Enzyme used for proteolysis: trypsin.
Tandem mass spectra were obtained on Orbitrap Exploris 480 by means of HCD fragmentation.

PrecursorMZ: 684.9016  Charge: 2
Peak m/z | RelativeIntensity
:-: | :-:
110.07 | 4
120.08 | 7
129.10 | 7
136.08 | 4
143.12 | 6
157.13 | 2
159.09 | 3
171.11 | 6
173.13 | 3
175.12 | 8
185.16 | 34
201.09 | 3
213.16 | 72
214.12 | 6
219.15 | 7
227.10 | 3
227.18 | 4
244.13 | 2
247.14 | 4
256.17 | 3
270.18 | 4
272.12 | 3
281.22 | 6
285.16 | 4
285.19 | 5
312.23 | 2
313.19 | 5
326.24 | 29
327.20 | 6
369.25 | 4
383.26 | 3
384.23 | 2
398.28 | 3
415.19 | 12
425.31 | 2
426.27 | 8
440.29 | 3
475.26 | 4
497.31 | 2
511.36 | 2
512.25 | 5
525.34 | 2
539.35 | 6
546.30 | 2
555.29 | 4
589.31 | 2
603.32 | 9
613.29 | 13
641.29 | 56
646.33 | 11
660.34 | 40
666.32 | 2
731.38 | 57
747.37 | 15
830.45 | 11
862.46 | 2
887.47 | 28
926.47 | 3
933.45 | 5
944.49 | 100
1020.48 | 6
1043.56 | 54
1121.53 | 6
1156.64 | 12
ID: VLIVGGVAGGASAAAR - very high, 99%
PTMs: none
Precursor error: +0.1 ppm
Matched intensity: 69%
Bonds covered: 11 of 15
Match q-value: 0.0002
Order not shown by the fragments: V1-L2, S12-A15
Peak labels:
* 944.49 = y12
* 213.16 = b2
* 731.38 = y9
* 1043.56 = y13
* 660.34 = y8
* 185.16 = a2
* 326.24 = b3
* 887.47 = y11
* 1156.64 = y14
* 830.45 = y10
* 603.32 = y7
* 175.12 = y1
* 171.11 = internal VA
* 327.20 = internal IVGG
* 143.12 = internal VA-CO
* 214.12 = internal VGG
* 539.35 = b6
* 313.19 = internal VGGV
* 270.18 = internal IVG
* 227.18 = internal LI
* 475.26 = y5
* 285.16 = internal GGVA
* 383.26 = internal LIVG
* 546.30 = y6
* 511.36 = a6
* 425.31 = b4